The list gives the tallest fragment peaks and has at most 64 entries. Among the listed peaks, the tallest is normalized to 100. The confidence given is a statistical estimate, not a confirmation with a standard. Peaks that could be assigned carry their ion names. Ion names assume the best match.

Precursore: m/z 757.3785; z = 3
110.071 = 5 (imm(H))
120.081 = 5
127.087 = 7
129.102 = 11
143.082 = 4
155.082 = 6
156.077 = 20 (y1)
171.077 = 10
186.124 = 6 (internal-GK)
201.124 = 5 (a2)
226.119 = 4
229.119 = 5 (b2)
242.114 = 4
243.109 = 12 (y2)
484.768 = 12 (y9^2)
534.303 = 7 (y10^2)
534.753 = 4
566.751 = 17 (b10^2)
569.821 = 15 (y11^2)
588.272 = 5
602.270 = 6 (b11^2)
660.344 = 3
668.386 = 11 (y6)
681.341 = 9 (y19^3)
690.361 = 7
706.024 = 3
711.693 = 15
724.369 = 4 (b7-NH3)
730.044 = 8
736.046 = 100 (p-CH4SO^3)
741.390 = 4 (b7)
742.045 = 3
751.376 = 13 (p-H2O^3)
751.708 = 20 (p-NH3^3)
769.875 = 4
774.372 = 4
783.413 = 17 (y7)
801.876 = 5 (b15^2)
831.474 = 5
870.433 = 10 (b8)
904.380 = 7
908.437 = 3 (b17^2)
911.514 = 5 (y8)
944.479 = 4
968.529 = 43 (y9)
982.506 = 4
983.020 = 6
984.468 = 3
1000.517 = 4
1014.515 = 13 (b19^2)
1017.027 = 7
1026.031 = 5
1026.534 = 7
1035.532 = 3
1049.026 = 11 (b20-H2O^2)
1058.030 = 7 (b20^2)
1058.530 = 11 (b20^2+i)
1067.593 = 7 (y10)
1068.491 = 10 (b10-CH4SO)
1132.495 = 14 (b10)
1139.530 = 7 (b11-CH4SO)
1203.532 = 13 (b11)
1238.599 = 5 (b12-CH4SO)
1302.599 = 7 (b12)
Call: VEGAREVEM(ox)DAVGKDGRVISH
Confidence in the match: confident, 99%
Modifications: oxidation on M9; Elemental formula: C93H156N30O34S; Precursor error: +0.7 ppm; Cleavages seen: 12 of 20; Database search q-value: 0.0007; Source protein: Carbamoyl-phosphate synthase [ammonia], mitochondrial (CPS1, P31327); Residues: 1170-1190; Species: Homo sapiens; Precursor neutral mass: 2269.114 Da; Residues whose order the peaks leave open: V1-E2, G3-V7, M9-D10, G16-R17, V18-I19

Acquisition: This sample is of Homo sapiens origin. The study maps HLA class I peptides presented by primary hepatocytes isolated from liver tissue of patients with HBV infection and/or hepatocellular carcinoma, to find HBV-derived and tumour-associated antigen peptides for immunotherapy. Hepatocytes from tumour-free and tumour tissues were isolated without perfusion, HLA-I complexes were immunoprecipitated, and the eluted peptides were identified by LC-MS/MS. Sample details: extract: HLA-I bound peptides (immunoprecipitation). Protease treatment was omitted before the peptides were measured. The instrument in this experiment was Orbitrap Fusion Lumos; ions were fragmented by HCD.